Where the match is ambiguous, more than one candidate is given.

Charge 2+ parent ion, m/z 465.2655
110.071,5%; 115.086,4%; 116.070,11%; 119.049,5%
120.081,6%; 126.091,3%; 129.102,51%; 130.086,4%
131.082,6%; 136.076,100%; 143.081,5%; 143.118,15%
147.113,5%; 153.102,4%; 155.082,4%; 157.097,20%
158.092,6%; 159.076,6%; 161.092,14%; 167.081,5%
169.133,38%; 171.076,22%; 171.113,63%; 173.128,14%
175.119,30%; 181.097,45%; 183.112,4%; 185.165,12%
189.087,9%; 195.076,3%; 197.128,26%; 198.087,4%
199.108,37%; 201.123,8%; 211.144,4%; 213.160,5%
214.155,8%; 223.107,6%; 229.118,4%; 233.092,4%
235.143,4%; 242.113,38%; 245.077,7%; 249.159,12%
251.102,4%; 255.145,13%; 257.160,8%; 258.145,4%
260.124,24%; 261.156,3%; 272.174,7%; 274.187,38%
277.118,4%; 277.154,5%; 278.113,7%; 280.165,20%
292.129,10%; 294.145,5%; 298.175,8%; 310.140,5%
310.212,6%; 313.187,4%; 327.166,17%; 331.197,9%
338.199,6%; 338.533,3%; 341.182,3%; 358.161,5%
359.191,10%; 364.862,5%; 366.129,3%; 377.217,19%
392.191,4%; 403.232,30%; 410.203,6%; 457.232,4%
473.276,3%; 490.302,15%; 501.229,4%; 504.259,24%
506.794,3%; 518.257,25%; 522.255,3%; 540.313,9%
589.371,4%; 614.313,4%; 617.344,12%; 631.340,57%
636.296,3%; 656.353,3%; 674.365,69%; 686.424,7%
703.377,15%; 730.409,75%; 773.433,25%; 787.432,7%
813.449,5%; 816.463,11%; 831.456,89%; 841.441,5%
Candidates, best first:
1. GVVGLTMPR (99%)
Modifications: none
Chemical formula: C40H72N12O11S
Mass error: +0.0 ppm
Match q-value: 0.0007
Observed mass: 928.516 Da
Termini: one end was not made by the enzyme
Peaks accounted for: y1+ at 175.12, y2+ at 272.17, y4+ at 504.26, y5+ at 617.34, y6+ at 674.37, y7+ at 773.43, b2+ at 157.10, b4+ at 313.19, y1-NH3+ at 158.09, y2-NH3+ at 255.15, y6-H2O+ at 656.35, a2+ at 129.10

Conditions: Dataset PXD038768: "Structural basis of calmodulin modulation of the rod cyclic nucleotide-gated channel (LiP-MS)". The material is from Bos taurus. The sample: material: rod outer segment membranes. Cleavage enzyme: trypsin. Recorded with HCD fragmentation (instrument: Orbitrap Exploris 480).